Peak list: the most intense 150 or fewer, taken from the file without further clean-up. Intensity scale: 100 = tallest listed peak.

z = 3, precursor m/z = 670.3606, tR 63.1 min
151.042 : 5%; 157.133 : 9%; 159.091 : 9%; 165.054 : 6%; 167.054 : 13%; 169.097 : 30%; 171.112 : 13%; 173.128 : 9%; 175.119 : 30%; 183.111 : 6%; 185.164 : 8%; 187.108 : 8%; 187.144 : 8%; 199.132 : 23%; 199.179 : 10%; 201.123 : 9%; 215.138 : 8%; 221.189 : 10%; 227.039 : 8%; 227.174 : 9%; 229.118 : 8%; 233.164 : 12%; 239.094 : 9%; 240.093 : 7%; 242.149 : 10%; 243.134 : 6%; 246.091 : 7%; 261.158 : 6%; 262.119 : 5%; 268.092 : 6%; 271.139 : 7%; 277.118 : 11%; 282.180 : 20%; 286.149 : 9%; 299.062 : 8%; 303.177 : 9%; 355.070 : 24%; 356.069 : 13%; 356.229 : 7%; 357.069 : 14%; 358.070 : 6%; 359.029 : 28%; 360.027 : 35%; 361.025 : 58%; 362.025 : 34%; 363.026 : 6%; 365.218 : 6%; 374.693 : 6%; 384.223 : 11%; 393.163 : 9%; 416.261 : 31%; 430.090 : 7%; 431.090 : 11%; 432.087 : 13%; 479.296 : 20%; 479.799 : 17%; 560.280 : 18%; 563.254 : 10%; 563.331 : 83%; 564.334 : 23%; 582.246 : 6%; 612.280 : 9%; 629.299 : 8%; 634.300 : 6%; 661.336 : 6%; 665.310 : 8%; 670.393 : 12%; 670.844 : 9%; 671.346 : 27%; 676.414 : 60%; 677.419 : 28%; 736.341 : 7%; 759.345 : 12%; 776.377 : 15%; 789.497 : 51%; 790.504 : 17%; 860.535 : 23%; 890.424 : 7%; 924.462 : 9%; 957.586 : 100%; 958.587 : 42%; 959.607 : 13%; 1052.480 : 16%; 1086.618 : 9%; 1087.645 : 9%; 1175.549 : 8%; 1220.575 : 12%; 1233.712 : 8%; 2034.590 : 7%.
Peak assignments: 169.097 -> internal-PA; 171.112 -> internal-GL; 175.119 -> y1; 199.179 -> internal-LL-CO; 227.174 -> internal-LL; 233.164 -> internal-LF-CO; 242.149 -> internal-IQ; 246.091 -> internal-MN; 261.158 -> internal-LF; 262.119 -> internal-NF; 271.139 -> b4; 277.118 -> internal-FE; 282.180 -> internal-PAL; 286.149 -> y2-NH3; 303.177 -> y2; 356.229 -> a5; 384.223 -> b5; 416.261 -> y3; 479.296 -> y8^2; 479.799 -> y8^2 isotope; 563.331 -> y4; 564.334 -> y4 isotope; 612.280 -> b7-NH3; 629.299 -> b7; 676.414 -> y5; 677.419 -> y5 isotope; 759.345 -> b8-NH3; 776.377 -> b8; 789.497 -> y6; 790.504 -> y6 isotope; 860.535 -> y7; 957.586 -> y8; 958.587 -> y8 isotope; 1052.480 -> b10; 1086.618 -> y9; 1220.575 -> b12; 1233.712 -> y10
Best match: AAAGLMNFFEPALLFIQR (prob. 99%)
Mods: none | Molecular formula: C95H145N23O23S | Calculated mass: 2008.0604 Da | Precursor mass error: -0.2 ppm | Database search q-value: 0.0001 | Neutral mass: 2008.060 Da

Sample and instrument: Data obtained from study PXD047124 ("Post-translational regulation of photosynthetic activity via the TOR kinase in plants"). The sample material stems from Nicotiana benthamiana. Conditions of this sample: material: leaf; treatment: biotin labelling; time: 2 h; extract: streptavidin enrichment of biotinylated proteins. The digest was prepared with trypsin. Setup: Q Exactive, HCD.